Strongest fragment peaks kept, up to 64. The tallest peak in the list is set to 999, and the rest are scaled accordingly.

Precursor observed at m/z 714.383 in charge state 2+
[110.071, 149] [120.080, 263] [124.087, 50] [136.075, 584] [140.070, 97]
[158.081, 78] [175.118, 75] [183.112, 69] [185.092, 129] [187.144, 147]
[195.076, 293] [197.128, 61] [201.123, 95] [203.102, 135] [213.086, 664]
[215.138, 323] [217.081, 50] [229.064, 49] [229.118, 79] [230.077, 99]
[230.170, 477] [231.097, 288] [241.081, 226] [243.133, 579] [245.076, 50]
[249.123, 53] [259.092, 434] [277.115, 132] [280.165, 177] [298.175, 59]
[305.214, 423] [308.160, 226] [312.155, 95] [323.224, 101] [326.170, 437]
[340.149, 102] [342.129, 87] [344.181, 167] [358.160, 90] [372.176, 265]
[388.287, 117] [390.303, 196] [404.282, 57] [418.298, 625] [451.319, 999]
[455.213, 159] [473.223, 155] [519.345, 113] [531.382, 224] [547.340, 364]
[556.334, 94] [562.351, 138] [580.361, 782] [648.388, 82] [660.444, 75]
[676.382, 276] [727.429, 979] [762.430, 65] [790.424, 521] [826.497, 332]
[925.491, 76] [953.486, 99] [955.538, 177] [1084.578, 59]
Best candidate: ETLEEVFEK[TMTpro]
P(correct): 0.99
PTMs: a TMTpro tag on K9 | Chemical formula: C58[13C]7H103N11[15N]2O22 | Bonds covered: 7 of 8 | Organism: Mus musculus | Order not shown by the fragments: E1-T2
What each peak is: y1 at 451.319, y3 at 727.429, y2 at 580.361, b2-H2O at 213.086, b3-H2O at 326.170, whole tag at 305.214, y4 at 826.497, b2 at 231.097, internal LEE at 372.176, F immonium at 120.080, y5 at 955.538, b3 at 344.181, b4-H2O at 455.213, b4 at 473.223, y2-H2O at 562.351, a2 at 203.102, internal EEV-H2O at 340.149, internal EEV at 358.160, y6 at 1084.578

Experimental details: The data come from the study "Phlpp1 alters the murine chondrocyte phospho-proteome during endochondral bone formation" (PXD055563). Biological source: Mus musculus. Sample details: material: chondrocytes; extract: total protein (unenriched); fraction: 11. Digest: trypsin. Run on Orbitrap Fusion Lumos.